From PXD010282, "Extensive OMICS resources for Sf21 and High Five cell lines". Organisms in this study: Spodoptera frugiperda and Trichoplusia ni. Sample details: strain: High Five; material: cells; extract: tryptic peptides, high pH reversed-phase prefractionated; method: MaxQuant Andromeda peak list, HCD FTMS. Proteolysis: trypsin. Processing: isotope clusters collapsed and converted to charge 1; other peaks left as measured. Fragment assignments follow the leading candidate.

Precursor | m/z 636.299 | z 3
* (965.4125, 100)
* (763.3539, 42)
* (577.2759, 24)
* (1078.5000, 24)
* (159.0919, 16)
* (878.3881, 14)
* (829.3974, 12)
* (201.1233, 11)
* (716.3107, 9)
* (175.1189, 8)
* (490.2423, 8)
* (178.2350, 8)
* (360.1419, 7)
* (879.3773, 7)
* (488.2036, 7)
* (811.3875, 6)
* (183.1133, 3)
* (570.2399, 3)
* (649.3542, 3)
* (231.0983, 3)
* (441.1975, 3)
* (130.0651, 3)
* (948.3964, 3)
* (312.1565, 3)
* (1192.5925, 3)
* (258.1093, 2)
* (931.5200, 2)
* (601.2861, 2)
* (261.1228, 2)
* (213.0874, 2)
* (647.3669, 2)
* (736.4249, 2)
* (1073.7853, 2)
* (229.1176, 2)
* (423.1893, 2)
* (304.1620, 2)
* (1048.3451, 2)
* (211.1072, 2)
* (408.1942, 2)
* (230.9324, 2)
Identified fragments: y1 = 175.12; y2 = 304.16; y3 = 490.24; y4 = 577.28; y5 = 763.35; y6 = 878.39; y7 = 965.41; y8 = 1078.50; b2 = 229.12; b6 = 716.31; b7 = 829.40; y7-NH3 = 948.40; b2-H2O = 211.11; b3-H2O = 312.16; b4-H2O = 441.20; b5-H2O = 570.24; b7-H2O = 811.39; a2 = 201.12; internal-TE-H2O = 213.09; internal-TE = 231.10; internal-EQ = 258.11; internal-TEE = 360.14; internal-TEEQ = 488.20; W immonium = 159.09
Peptide candidates:
1. EVTEEQLISDWSWER (prob. 0.99)
Elemental formula: C84H123N21O30 | Theoretical neutral mass: 1905.8745 Da | Measured neutral mass: 1905.875 Da | Order not shown by the fragments: E1-V2, T3-Q6